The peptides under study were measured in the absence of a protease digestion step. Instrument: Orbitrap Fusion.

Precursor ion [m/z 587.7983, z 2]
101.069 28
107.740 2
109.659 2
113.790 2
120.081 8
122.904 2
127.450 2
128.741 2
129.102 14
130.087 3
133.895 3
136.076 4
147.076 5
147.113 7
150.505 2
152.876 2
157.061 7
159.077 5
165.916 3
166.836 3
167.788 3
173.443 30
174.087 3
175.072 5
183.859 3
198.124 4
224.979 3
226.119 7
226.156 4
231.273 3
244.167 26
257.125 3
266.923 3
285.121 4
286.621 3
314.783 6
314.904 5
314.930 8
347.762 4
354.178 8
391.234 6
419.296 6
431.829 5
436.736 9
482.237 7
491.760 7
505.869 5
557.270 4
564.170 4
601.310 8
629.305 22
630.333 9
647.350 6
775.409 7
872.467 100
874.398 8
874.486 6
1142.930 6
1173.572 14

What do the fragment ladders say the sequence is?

Precursor m/z = 587.7983, charge = 2+, neutral mass = 1173.582 Da.

The y series goes from the C-terminus, and its starting value is water plus a proton (19.018):
y1 147.113: +128.095 = K
y2 244.167: +97.054 = P
y3 391.234: +147.067 = F
y5 647.350: +256.116 = a gap consistent with Q + Q
y6 775.409: +128.059 = Q
y7 872.467: +97.058 = P
Delta (MH+ - last y): 302.12 = a gap, not read here

Result: {302.12}PQ{256.116}FPK, incomplete where a mass is shown.

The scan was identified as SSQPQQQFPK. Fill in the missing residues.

The gap of 302.12 is SSQ, calculated 302.123.
The gap of 256.116 is QQ, calculated 256.117.
Peptide mass: 1173.578 Da (calculated).

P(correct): 99%
Fragment annotation:
120.081  imm F
129.102  y1-H2O
130.087  y1-NH3
147.076  a2
147.113  y1
157.061  b2-H2O
175.072  b2
198.124  int(QP-CO)
226.119  int(QP)
226.156  y2-H2O
244.167  y2
257.125  int(QQ)
285.121  b3-H2O
354.178  int(QPQ)
391.234  y3
436.736  y7^2+
482.237  int(QPQQ)
629.305  int(PQQQF)
630.333  y5-NH3
647.350  y5
775.409  y6
872.467  y7